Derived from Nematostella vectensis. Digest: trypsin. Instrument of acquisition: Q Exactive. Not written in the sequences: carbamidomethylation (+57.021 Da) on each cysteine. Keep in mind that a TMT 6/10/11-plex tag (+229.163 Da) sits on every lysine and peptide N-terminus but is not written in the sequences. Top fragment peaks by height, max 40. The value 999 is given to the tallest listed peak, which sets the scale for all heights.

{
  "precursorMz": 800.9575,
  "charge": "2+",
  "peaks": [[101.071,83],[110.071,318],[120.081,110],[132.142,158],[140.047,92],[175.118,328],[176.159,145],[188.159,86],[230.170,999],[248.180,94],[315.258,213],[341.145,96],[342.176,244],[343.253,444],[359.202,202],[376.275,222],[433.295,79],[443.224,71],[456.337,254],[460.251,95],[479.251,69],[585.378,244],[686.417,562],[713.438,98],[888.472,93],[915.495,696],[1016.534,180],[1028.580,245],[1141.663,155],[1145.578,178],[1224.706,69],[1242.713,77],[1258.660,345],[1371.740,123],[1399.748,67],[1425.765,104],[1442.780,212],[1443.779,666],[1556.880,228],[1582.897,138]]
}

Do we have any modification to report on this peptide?
No modifications to list.

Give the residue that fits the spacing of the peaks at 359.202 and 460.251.
A difference of 101.049 is observed; it matches threonine (T), residue mass 101.048.

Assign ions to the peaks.
175.118	y1+ +R
359.202	y3+ +PS
460.251	y4+ +T
686.417	y6+ +II
888.472	y8+ +SD
1016.534	y9+ +Q
1145.578	y10+ +E
1258.660	y11+ +L
343.253	b1+ +L
456.337	b2+ +L
585.378	b3+ +E
713.438	b4+ +Q
915.495	b6+ +SD
1028.580	b7+ +I
1141.663	b8+ +I
1242.713	b9+ +T
342.176	y3-NH3+
443.224	y4-NH3+
1224.706	b9-H2O+
315.258	a1+
101.071	imm Q
230.170	intact tag

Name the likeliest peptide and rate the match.
- LLEQSDIITPSR: almost certain, 99%

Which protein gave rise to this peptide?
Uncharacterized protein (NEMVEDRAFT_v1g84282, A7RK39), residues 162 to 173.

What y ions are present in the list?
y1, y3, y4, y6, y8, y9, y10 and y11.

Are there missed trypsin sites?
No missed cleavages.